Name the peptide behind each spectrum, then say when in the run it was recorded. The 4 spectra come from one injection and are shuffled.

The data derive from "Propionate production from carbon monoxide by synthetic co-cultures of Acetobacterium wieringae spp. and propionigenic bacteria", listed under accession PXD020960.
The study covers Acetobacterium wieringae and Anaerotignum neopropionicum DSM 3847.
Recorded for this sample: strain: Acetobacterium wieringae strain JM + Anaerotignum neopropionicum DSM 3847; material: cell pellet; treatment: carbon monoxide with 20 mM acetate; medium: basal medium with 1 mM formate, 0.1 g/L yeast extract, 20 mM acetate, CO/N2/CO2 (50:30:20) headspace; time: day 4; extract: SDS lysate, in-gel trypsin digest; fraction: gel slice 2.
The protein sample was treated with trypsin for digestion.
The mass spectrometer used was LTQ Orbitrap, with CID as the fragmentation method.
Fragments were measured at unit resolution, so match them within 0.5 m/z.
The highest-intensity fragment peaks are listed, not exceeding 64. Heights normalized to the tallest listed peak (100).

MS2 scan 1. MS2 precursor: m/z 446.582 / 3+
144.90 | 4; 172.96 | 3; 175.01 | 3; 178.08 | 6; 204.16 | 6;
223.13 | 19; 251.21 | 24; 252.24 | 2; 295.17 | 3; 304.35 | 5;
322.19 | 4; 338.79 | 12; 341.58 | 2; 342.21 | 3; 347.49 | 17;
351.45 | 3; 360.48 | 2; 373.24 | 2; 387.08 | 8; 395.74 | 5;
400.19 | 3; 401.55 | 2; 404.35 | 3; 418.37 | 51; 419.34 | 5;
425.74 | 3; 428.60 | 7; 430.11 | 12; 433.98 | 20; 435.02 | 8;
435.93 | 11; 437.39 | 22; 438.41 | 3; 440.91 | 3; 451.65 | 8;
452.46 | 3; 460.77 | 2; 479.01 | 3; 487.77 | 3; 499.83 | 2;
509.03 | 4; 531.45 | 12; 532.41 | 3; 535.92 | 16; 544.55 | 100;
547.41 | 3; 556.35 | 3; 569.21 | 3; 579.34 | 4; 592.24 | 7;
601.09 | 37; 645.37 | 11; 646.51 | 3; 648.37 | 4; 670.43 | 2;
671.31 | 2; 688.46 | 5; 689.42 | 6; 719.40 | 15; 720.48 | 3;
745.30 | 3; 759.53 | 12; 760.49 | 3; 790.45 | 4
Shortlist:
1) HIAEKNNLATAR, 99%
Peaks accounted for: 223.13 a2 | 251.21 b2 | 322.19 b3 | 347.49 b6 2+ or y3 | 418.37 y4 | 419.34 y4 iso1 | 509.03 y9 2+ | 531.45 y5 | 532.41 y5 iso1 | 544.55 y10 2+ | 579.34 b5 | 601.09 y11 2+ | 645.37 y6 | 646.51 y6 iso1 | 759.53 y7 | 760.49 y7 iso1
Eluted at 8.8 min

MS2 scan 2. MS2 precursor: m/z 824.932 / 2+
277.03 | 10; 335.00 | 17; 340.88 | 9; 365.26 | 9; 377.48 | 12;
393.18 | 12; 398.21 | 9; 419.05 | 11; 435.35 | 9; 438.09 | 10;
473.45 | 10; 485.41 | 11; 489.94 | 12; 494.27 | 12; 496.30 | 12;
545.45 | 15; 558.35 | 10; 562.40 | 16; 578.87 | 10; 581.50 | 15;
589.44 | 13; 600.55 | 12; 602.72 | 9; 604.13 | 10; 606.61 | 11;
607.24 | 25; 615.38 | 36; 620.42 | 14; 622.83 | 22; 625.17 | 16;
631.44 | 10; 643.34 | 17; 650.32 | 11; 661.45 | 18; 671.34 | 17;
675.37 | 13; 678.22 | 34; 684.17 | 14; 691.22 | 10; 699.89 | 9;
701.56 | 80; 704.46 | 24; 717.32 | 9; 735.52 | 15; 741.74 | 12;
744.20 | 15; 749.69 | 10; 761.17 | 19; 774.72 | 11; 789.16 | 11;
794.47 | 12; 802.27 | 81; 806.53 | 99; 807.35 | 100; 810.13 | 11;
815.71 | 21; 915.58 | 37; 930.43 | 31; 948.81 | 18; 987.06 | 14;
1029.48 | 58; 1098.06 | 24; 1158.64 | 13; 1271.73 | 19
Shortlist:
1) ITYLENLTPINSDR, 99%
Peaks accounted for: 377.48 y3 | 620.42 b5 | 701.56 y6 | 717.32 b6-NH3 | 802.27 y7 | 915.58 y8 | 930.43 b8-H2O | 1029.48 y9 | 1158.64 y10 or b10 | 1271.73 y11
Eluted at 32.4 min

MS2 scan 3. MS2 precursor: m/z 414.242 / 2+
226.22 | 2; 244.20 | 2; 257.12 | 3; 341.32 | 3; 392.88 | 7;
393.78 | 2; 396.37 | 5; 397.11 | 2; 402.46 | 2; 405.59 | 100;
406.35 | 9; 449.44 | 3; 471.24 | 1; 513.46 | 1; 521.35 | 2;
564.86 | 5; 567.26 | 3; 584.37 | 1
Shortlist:
1) QADRLPK, 98%
Peaks accounted for: 226.22 y2-H2O | 244.20 y2 | 257.12 y4 2+ | 405.59 precursor-H2O 2+ | 471.24 b4 | 567.26 b5-NH3 | 584.37 b5
Eluted at 8.9 min

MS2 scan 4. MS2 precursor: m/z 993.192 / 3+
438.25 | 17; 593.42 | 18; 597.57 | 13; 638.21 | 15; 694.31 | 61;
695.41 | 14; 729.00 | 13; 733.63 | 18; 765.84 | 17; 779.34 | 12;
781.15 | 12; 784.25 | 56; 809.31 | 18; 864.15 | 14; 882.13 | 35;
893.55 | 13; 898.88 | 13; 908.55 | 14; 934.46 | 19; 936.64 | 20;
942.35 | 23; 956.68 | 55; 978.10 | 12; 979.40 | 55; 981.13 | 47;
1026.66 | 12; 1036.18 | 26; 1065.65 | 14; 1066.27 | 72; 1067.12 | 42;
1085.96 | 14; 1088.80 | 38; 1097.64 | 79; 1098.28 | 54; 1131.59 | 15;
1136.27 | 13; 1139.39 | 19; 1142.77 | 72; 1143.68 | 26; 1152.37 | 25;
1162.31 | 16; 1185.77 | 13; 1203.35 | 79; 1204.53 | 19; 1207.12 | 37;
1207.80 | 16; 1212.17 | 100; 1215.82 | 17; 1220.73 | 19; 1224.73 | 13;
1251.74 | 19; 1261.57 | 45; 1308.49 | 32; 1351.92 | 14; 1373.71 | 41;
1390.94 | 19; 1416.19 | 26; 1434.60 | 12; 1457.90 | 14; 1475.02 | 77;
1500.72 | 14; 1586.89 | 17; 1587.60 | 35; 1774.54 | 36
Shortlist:
1) LGIGDVTKPLPEAVITGLHSAVDEMASEK, 99%
Peaks accounted for: 638.21 b7-H2O or b19 3+ | 694.31 y6 | 695.41 y6 iso1 | 784.25 b8 | 809.31 y7 | 898.88 y26 3+ | 936.64 y27 3+ | 956.68 b19 2+ | 979.40 y9 | 1026.66 b21-H2O 2+ | 1066.27 y10 | 1067.12 y10 iso1 | 1097.64 y21 2+ | 1142.77 b23 2+ | 1203.35 y11 | 1204.53 y11 iso1 | 1207.12 b24 2+ | 1212.17 y23 2+ | 1220.73 b12 | 1261.57 y24 2+ | 1308.49 b26 2+ | 1351.92 b27 2+ | 1373.71 y13 | 1416.19 b28 2+ | 1587.60 y15
Eluted at 51.1 min